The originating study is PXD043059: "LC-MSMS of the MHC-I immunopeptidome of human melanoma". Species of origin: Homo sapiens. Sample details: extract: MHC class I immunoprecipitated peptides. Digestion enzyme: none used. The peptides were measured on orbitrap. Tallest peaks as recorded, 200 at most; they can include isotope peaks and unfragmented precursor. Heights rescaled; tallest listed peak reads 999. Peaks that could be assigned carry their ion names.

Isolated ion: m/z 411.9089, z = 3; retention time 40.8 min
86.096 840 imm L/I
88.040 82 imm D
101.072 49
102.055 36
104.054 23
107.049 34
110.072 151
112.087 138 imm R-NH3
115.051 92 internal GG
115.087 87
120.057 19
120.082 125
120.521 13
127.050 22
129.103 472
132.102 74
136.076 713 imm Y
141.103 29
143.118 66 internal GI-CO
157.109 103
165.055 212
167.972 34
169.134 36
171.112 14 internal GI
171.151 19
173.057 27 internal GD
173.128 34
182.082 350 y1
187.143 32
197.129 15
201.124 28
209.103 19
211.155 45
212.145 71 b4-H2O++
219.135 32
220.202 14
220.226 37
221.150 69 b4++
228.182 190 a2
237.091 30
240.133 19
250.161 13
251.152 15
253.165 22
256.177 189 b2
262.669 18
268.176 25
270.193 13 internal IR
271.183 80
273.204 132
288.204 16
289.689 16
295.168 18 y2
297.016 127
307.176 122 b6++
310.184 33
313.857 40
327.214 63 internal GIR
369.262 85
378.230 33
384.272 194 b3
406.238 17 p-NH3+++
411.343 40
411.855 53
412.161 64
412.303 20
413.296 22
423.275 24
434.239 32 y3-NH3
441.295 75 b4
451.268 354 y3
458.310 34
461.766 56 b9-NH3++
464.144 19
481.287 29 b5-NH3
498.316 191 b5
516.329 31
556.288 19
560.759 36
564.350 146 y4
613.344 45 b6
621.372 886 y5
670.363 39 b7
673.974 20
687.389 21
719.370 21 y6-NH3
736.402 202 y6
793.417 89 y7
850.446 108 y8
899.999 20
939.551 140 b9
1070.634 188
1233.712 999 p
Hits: {"RVKGGDGIRIY": "99%"}
Mods: none; Elemental formula: C54H92N18O15; Theoretical neutral mass: 1232.6990 Da; Precursor error: +4.8 ppm; Share of listed intensity explained: 68%; Cleavages seen: 9 of 10; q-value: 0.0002; Protein match: LIM and cysteine-rich domains protein 1 (LMCD1, Q9NZU5); Position in protein: 84-94; Species: Homo sapiens; Precursor neutral mass: 1232.705 Da; Residues whose order the peaks leave open: R1-V2